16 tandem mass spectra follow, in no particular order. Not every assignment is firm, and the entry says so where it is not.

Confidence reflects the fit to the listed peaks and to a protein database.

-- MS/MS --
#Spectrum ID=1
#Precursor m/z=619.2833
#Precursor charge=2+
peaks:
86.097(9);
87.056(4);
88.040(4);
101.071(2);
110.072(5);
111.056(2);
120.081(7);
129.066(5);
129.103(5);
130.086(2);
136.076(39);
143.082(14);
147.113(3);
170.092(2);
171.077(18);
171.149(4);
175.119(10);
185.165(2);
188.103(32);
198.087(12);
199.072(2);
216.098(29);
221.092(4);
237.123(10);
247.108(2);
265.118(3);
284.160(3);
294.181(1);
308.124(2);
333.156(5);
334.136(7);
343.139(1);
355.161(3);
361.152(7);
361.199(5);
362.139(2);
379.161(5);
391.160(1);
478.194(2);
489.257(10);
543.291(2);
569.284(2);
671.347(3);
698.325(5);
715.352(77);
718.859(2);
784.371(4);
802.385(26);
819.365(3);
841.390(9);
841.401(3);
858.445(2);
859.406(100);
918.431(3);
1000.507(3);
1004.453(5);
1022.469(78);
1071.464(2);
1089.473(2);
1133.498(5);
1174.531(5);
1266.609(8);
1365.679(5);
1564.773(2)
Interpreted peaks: 175.119 (y1 +R), 361.199 (y2 +W), 489.257 (y3 +Q), 715.352 (y5 +PE), 802.385 (y6 +S), 859.406 (y7 +G), 1022.469 (y8 +Y), 216.098 (b2 +NT), 379.161 (b3 +Y), 698.325 (y5-NH3), 784.371 (y6-H2O), 841.390 (y7-H2O), 1004.453 (y8-H2O), 198.087 (b2-H2O), 199.072 (b2-NH3), 361.152 (b3-H2O), 362.139 (b3-NH3), 87.056 (a1), 188.103 (a2), 221.092 (int YG), 237.123 (int TY-CO), 247.108 (int TY-H2O), 265.118 (int TY), 308.124 (int YGS), 355.161 (int PEQ), 101.071 (imm Q), 136.076 (imm Y)
Interpretation: NTYGSPEQWR [99%]
Intensity explained: 76%
Bonds covered: 7 of 9
Observed mass: 1236.552 Da
Residues the ladder does not order: N1-T2, P6-E7

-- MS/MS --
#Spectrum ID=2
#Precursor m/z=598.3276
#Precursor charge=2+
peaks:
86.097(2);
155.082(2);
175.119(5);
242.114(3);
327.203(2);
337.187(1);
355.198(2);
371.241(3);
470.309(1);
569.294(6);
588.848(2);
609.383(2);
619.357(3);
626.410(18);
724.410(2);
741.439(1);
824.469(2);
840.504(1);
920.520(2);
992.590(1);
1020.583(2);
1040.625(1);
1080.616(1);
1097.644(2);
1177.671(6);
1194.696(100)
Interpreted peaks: 175.119 (y1 +R), 619.357 (y5), 920.520 (y8 +SLT), 86.097 (imm L/I)
Interpretation: QFSLTPALYR [90%]
Intensity explained: 7%
Bonds covered: 3 of 9
Observed mass: 1194.641 Da
Residues the ladder does not order: Q1-F2, S3-T5, P6-Y9

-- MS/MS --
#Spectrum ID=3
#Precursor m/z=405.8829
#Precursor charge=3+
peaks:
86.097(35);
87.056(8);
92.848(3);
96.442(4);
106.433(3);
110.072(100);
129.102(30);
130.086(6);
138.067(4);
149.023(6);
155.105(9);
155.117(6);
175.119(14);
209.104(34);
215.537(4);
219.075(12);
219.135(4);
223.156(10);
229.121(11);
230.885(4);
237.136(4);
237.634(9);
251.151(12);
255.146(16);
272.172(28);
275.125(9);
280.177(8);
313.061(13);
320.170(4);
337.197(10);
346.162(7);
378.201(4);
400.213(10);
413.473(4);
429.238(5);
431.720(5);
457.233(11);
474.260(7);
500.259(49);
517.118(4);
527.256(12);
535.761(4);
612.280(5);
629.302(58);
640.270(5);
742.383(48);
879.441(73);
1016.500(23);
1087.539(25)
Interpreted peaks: 175.119 (y1 +R), 272.172 (y2 +P), 500.259 (y4 +NN), 629.302 (y5 +E), 742.383 (y6 +L), 879.441 (y7 +H), 1016.500 (y8 +H), 1087.539 (y9 +A), 337.197 (b3 +KAH), 474.260 (b4 +H), 237.634 (b4 2+), 255.146 (y2-NH3), 612.280 (y5-NH3), 431.720 (y7-NH3 2+), 535.761 (y9-NH3 2+), 320.170 (b3-NH3), 457.233 (b4-NH3), 229.121 (b4-NH3 2+), 400.213 (parent-NH3 3+), 209.104 (int AH), 223.156 (int HL-CO), 251.151 (int HL), 275.125 (int HH), 346.162 (int AHH), 86.097 (imm L/I), 87.056 (imm N), 110.072 (imm H)
Interpretation: KAHHLENNPR [99%]
Intensity explained: 80%
Bonds covered: 8 of 9
Observed mass: 1214.627 Da
Residues the ladder does not order: none

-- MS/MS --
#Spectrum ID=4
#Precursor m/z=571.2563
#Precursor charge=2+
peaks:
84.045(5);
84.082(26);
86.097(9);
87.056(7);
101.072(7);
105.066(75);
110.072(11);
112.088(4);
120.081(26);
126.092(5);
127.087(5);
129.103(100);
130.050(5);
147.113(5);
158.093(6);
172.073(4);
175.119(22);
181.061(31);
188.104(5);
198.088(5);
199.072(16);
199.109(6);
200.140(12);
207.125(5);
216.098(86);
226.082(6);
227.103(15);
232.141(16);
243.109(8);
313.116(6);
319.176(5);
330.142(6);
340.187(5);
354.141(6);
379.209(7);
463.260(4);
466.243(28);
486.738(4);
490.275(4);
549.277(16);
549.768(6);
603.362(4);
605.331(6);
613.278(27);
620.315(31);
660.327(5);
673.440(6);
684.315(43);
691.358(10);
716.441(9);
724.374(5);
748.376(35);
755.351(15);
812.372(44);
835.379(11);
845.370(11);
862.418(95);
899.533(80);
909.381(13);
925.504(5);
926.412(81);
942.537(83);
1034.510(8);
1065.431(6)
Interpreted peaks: 175.119 (y1 +R), 232.141 (y2 +G), 379.209 (y3 +F), 466.243 (y4 +S), 613.278 (y5 +M(ox)), 684.315 (y6 +A), 755.351 (y7 +A), 812.372 (y8 +G), 926.412 (y9 +N), 216.098 (b2 +SQ), 330.142 (b3 +N), 158.093 (y1-NH3), 549.277 (y5-CH4SO), 620.315 (y6-CH4SO), 691.358 (y7-CH4SO), 748.376 (y8-CH4SO), 862.418 (y9-CH4SO), 198.088 (b2-H2O), 199.072 (b2-NH3), 313.116 (b3-NH3), 188.104 (a2), 243.109 (int NGA), 84.045 (imm Q-NH3), 87.056 (imm N), 101.072 (imm Q), 112.088 (imm R-NH3), 120.081 (imm F)
Interpretation: SQNGAAM(ox)SFGR [99%]
Intensity explained: 52%
Bonds covered: 9 of 10
Observed mass: 1140.498 Da
Residues the ladder does not order: S1-Q2

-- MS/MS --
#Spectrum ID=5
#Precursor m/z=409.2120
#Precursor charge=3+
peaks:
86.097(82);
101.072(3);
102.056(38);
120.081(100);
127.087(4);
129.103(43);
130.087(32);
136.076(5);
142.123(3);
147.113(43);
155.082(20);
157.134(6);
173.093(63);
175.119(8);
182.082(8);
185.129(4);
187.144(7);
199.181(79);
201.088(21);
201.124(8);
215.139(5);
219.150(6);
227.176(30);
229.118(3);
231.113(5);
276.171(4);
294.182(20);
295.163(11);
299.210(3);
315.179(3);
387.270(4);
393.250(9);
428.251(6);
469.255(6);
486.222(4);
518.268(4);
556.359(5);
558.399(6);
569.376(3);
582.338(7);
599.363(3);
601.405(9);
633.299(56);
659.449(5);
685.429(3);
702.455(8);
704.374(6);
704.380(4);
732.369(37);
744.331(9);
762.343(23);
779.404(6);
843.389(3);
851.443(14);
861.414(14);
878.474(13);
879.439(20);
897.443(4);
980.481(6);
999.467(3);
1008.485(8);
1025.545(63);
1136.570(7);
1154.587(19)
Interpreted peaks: 147.113 (y1 +K), 294.182 (y2 +F), 393.250 (y3 +V), 779.404 (y6 +RDD), 878.474 (y7 +V), 1025.545 (y8 +F), 1154.587 (y9 +E), 201.088 (b2 +AE), 129.103 (y1-H2O), 130.087 (y1-NH3), 276.171 (y2-H2O), 1136.570 (y9-H2O), 173.093 (a2), 102.056 (imm E), 120.081 (imm F)
Interpretation: AEFVRDDVFK [99%]
Intensity explained: 45%
Bonds covered: 7 of 9
Observed mass: 1224.614 Da
Residues the ladder does not order: R5-D7

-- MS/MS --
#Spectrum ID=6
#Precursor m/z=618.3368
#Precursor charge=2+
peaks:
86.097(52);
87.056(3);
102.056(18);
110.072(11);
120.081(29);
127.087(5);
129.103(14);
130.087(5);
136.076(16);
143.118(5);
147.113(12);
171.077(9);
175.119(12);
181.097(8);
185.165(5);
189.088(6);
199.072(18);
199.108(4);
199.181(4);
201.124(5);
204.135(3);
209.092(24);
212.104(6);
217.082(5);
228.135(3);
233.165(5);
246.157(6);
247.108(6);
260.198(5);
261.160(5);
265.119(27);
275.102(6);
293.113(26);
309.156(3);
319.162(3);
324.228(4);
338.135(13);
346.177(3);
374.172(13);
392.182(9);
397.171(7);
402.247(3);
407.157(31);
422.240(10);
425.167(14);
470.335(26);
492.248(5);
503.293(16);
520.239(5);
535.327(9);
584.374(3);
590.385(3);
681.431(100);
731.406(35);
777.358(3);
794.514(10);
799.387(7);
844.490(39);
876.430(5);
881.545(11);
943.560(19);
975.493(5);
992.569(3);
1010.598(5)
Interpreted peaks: 175.119 (y1 +R), 402.247 (y4 +AGV), 503.293 (y5 +T), 731.406 (y7 +ID), 844.490 (y8 +L), 943.560 (y9 +V), 293.113 (b2 +EY), 392.182 (b3 +V), 275.102 (b2-H2O), 374.172 (b3-H2O), 102.056 (a1), 265.119 (a2), 228.135 (int AGV), 86.097 (imm L/I), 136.076 (imm Y)
Interpretation: EYVLIDTAGVR [99%]
Intensity explained: 37%
Bonds covered: 6 of 10
Observed mass: 1234.659 Da
Residues the ladder does not order: E1-Y2, I5-D6, A8-V10

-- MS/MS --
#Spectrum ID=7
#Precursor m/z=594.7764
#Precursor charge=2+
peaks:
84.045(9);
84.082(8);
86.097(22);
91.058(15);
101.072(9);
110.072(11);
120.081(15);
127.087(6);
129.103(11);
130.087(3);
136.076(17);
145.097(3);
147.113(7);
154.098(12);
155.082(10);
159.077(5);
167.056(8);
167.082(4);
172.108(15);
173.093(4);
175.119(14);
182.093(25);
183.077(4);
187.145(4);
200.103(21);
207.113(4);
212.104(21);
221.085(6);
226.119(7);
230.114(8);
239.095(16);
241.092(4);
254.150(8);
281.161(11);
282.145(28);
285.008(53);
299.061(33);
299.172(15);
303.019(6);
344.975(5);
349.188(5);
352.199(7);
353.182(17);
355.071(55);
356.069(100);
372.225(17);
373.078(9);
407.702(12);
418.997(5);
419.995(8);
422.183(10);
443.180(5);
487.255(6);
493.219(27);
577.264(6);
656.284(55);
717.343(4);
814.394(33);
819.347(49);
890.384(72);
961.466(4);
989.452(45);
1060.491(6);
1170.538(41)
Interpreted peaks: 175.119 (y1 +R), 422.183 (y3 +SC(cam)), 493.219 (y4 +A), 656.284 (y5 +Y), 819.347 (y6 +Y), 890.384 (y7 +A), 989.452 (y8 +V), 1060.491 (y9 +A), 200.103 (b2 +QA), 299.172 (b3 +V), 182.093 (b2-H2O), 183.077 (b2-NH3), 281.161 (b3-H2O), 282.145 (b3-NH3), 352.199 (b4-H2O), 353.182 (b4-NH3), 101.072 (a1), 172.108 (a2), 159.077 (int AS), 84.045 (imm Q-NH3), 136.076 (imm Y)
Interpretation: QAVAYYASC(cam)R [99%]
Intensity explained: 43%
Bonds covered: 8 of 9
Observed mass: 1187.538 Da
Residues the ladder does not order: S8-C9

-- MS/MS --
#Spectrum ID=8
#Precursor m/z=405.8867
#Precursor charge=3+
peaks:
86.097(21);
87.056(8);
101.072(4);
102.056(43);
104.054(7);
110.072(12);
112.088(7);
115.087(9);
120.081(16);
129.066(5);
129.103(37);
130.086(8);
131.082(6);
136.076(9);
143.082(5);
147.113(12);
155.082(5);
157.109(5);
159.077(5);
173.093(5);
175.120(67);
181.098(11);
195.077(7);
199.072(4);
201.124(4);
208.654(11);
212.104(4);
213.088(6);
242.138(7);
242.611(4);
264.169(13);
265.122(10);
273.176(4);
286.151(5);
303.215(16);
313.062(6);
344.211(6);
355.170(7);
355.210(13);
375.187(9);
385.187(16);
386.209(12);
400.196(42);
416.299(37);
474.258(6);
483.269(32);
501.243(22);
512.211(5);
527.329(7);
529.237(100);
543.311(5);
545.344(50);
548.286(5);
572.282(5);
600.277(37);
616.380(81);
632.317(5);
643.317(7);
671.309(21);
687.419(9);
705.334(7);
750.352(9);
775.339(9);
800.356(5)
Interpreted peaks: 175.120 (y1 +R), 303.215 (y2 +K), 416.299 (y3 +L), 208.654 (y3 2+), 545.344 (y4 +E), 273.176 (y4 2+), 616.380 (y5 +A), 687.419 (y6 +A), 344.211 (y6 2+), 286.151 (b2 +RE), 400.196 (b3 +N), 529.237 (b4 +E), 265.122 (b4 2+), 600.277 (b5 +A), 671.309 (b6 +A), 800.356 (b7 +E), 157.109 (y1-H2O), 527.329 (y4-H2O), 264.169 (y4-H2O 2+), 512.211 (b4-NH3), 501.243 (a4), 572.282 (a5), 643.317 (a6), 115.087 (int AA-CO), 143.082 (int AA), 86.097 (imm L/I), 87.056 (imm N), 102.056 (imm E), 112.088 (imm R-NH3)
Interpretation: RENEAAELKR [99%]
Intensity explained: 67%
Bonds covered: 8 of 9
Observed mass: 1214.638 Da
Residues the ladder does not order: R1-E2

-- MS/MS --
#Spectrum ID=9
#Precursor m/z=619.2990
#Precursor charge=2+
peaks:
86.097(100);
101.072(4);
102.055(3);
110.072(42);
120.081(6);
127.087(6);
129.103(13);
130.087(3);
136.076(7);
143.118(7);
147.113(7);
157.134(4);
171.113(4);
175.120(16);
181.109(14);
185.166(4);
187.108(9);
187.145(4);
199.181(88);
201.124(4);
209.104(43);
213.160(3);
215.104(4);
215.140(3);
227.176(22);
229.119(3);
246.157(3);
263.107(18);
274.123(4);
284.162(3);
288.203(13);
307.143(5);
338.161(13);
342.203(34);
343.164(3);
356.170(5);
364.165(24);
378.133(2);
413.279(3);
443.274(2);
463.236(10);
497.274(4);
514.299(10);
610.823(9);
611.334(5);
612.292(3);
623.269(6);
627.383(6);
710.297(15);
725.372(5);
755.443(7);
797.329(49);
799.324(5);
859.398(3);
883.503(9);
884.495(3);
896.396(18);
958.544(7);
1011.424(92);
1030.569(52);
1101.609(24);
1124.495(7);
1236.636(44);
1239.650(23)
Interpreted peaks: 147.113 (y1 +K), 307.143 (y2 +C(cam)), 364.165 (y3 +G), 463.236 (y4 +V), 623.269 (y5 +C(cam)), 710.297 (y6 +S), 797.329 (y7 +S), 896.396 (y8 +V), 1011.424 (y9 +D), 227.176 (b2 +LI), 342.203 (b3 +D), 129.103 (y1-H2O), 130.087 (y1-NH3), 199.181 (a2), 187.108 (int VS), 201.124 (int ID-CO), 215.104 (int DV), 229.119 (int ID), 86.097 (imm L/I)
Interpretation: LIDVSSC(cam)VGC(cam)K [99%]
Intensity explained: 52%
Bonds covered: 9 of 10
Observed mass: 1236.583 Da
Residues the ladder does not order: none

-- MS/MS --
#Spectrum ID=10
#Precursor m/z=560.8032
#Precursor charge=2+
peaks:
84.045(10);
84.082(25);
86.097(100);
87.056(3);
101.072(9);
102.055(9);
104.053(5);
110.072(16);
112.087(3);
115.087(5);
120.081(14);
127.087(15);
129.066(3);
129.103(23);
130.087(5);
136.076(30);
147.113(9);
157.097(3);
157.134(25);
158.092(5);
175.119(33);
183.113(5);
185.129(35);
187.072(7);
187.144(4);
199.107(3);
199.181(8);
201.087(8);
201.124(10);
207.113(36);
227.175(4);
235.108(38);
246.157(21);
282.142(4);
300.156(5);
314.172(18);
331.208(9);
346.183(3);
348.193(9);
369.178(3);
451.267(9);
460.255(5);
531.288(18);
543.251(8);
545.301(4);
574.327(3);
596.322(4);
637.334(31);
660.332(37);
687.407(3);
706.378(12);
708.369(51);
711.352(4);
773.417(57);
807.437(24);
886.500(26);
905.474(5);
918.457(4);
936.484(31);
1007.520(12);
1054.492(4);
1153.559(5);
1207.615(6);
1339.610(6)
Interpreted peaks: 175.119 (y1 +R), 451.267 (y3 +YL), 637.334 (y5 +GE), 708.369 (y6 +A), 807.437 (y7 +V), 936.484 (y8 +E), 1007.520 (y9 +A), 185.129 (b2 +LA), 314.172 (b3 +E), 158.092 (y1-NH3), 157.134 (a2), 101.072 (int AG-CO), 129.066 (int AG), 187.072 (int GE), 201.087 (int AE), 300.156 (int AEV), 84.045 (imm E-H2O), 86.097 (imm L/I), 102.055 (imm E), 112.087 (imm R-NH3), 136.076 (imm Y)
Interpretation: LAEVAGEYLR [98%]
Intensity explained: 48%
Bonds covered: 7 of 9
Observed mass: 1119.592 Da
Residues the ladder does not order: G6-E7, Y8-L9

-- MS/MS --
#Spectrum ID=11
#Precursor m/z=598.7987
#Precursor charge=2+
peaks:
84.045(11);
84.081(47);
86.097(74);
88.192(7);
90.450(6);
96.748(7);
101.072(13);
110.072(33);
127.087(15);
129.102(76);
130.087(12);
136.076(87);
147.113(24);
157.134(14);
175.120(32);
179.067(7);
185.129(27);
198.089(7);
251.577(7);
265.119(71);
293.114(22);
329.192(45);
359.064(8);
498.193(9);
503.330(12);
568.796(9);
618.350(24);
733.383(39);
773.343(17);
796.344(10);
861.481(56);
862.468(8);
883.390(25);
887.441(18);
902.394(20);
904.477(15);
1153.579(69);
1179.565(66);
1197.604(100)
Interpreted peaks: no assignments
Interpretation: unassigned
Observed mass: 1195.583 Da

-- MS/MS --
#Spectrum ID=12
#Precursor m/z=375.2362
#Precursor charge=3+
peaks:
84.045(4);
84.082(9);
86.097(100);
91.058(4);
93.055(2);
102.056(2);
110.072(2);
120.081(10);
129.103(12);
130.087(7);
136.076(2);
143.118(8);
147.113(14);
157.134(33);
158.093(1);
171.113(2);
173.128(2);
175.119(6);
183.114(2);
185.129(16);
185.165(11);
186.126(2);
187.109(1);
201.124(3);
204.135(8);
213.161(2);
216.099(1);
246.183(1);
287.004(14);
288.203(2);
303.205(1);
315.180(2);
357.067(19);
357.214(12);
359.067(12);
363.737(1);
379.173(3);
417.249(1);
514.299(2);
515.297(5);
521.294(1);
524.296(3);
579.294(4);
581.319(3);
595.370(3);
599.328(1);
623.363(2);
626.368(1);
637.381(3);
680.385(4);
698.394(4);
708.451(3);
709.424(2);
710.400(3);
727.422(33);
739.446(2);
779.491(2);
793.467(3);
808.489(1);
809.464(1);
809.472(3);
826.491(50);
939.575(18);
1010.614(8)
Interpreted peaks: 147.113 (y1 +K), 204.135 (y2 +G), 303.205 (y3 +V), 417.249 (y4 +N), 514.299 (y5 +P), 727.422 (y7 +GR), 826.491 (y8 +V), 939.575 (y9 +I), 1010.614 (y10 +A), 185.129 (b2 +LA), 129.103 (y1-H2O), 130.087 (y1-NH3), 186.126 (y2-H2O), 187.109 (y2-NH3), 710.400 (y7-NH3), 809.464 (y8-NH3), 157.134 (a2), 185.165 (int IV-CO), 213.161 (int IV), 84.082 (imm K-NH3), 86.097 (imm L/I)
Interpretation: LAIVGRPNVGK [60%] or IAIVGRPNVGK [35%]
Mass alone cannot separate the I and L versions.
Observed mass: 1122.687 Da

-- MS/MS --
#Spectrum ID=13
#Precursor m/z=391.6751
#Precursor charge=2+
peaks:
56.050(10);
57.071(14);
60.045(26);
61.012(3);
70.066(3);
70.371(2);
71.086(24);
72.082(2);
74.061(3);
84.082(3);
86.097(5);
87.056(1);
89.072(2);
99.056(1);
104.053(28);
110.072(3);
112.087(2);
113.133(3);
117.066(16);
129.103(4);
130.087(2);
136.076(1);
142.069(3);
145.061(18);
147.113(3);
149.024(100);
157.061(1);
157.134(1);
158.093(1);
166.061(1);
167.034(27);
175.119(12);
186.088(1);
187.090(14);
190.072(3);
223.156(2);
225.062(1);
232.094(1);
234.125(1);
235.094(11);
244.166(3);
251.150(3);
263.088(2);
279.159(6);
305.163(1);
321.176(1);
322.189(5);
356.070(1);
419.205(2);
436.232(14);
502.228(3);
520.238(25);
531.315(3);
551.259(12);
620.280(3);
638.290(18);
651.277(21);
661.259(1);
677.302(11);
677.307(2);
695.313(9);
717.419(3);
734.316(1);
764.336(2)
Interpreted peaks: 175.119 (y1 +R), 322.189 (y2 +F), 436.232 (y3 +N), 551.259 (y4 +D), 638.290 (y5 +S), 695.313 (y6 +G), 145.061 (b2 +SG), 232.094 (b3 +S), 158.093 (y1-NH3), 305.163 (y2-NH3), 419.205 (y3-NH3), 620.280 (y5-H2O), 677.302 (y6-H2O), 60.045 (a1), 117.066 (a2), 87.056 (imm N), 112.087 (imm R-NH3)
Interpretation: SGSDNFR [98%]
Intensity explained: 29%
Bonds covered: 6 of 6
Observed mass: 781.336 Da
Residues the ladder does not order: none

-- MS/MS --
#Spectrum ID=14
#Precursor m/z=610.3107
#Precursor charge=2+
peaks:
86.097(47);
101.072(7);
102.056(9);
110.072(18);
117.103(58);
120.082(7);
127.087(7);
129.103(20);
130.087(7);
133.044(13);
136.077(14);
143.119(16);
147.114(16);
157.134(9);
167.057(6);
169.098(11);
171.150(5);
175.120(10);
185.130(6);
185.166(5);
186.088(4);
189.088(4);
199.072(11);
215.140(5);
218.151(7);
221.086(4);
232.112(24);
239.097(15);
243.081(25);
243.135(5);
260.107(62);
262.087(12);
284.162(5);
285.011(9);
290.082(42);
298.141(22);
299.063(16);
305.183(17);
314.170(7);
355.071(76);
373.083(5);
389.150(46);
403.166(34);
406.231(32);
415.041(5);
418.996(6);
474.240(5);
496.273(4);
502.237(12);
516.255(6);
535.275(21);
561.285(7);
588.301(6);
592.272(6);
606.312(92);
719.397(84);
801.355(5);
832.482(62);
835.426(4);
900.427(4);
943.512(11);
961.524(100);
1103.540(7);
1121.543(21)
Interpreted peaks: no assignments
Interpretation: none found
Observed mass: 1218.607 Da

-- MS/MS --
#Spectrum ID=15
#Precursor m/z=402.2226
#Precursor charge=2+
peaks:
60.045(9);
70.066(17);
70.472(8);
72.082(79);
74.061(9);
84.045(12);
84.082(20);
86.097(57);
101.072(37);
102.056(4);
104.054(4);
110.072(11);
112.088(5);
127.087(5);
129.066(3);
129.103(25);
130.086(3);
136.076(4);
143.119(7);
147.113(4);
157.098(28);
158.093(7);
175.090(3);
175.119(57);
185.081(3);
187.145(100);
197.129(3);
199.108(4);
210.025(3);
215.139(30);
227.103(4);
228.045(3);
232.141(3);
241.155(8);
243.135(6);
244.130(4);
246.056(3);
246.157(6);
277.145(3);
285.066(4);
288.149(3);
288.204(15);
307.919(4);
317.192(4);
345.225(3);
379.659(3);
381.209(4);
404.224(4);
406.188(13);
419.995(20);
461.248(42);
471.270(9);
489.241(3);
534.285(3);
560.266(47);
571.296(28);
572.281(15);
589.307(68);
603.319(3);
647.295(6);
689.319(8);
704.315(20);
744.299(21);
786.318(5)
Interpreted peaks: 175.119 (y1 +R), 246.157 (y2 +A), 317.192 (y3 +A), 404.224 (y4 +S), 461.248 (y5 +G), 589.307 (y6 +Q), 215.139 (b2 +TL), 158.093 (y1-NH3), 571.296 (y6-H2O), 572.281 (y6-NH3), 197.129 (b2-H2O), 74.061 (a1), 187.145 (a2), 60.045 (imm S), 84.045 (imm Q-NH3), 86.097 (imm L/I), 101.072 (imm Q), 112.088 (imm R-NH3)
Interpretation: TLQGSAAR [95%]
Intensity explained: 51%
Bonds covered: 6 of 7
Observed mass: 802.431 Da
Residues the ladder does not order: T1-L2

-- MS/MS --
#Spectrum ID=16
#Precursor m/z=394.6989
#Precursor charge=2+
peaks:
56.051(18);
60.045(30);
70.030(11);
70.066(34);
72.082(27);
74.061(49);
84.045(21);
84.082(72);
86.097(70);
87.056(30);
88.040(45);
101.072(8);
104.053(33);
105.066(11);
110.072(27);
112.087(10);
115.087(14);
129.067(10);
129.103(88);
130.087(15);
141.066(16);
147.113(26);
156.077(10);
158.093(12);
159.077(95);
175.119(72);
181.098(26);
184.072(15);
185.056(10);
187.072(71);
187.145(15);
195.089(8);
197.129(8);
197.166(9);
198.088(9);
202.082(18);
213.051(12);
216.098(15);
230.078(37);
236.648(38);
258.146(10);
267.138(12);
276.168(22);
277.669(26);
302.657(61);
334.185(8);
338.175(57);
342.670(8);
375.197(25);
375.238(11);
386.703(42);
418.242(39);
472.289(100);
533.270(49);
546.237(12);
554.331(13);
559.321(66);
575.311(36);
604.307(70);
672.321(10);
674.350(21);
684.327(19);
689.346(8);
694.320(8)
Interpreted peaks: 175.119 (y1 +R), 276.168 (y2 +T), 375.238 (y3 +V), 472.289 (y4 +P), 236.648 (y4 2+), 559.321 (y5 +S), 674.350 (y6 +D), 230.078 (b2 +ND), 158.093 (y1-NH3), 213.051 (b2-NH3), 87.056 (a1), 202.082 (a2), 60.045 (imm S), 70.066 (imm P), 72.082 (imm V), 74.061 (imm T), 88.040 (imm D), 112.087 (imm R-NH3)
Interpretation: NDSPVTR [95%]
Intensity explained: 34%
Bonds covered: 6 of 6
Observed mass: 787.383 Da
Residues the ladder does not order: none

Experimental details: Sample organism: Enterobacter cloacae. The proteins underwent trypsin digestion. Which instrument? Q Exactive Plus. Multiply charged fragments may be listed at their singly charged m/z, since the data were charge-deconvoluted.